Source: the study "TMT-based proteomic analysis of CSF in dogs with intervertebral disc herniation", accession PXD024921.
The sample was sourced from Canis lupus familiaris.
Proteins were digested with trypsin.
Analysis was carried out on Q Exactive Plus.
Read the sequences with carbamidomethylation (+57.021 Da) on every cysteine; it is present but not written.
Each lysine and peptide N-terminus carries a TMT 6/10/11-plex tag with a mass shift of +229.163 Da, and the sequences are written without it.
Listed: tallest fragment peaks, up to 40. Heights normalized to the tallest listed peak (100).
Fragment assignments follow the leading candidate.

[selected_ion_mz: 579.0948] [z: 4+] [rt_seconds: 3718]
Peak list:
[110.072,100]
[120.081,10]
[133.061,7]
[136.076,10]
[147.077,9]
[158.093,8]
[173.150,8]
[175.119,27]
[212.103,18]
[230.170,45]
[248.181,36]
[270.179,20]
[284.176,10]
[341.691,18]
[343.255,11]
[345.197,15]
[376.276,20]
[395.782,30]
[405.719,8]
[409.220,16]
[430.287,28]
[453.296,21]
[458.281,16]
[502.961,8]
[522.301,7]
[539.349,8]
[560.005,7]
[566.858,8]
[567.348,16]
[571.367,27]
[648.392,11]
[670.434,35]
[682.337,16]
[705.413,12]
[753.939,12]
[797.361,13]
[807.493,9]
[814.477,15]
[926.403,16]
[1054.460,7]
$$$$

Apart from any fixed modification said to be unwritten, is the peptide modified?
Yes, the peptide bears deamidation on N11.

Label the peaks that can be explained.
110.072: imm. H, 230.170: cleaved tag, 670.434: b4+, 395.782: y3++, 430.287: a2+, 571.367: b3+, 453.296: y4++, 376.276: y1+, 212.103: int PN, 458.281: b2+, 705.413: y8++, 753.939: y9++, 648.392: y7++, 136.076: imm. Y, 807.493: b5+, 566.858: y6++, 502.961: y9+++

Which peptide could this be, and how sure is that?
EVLVHPNYNIN[Deamidated]GKK [95%]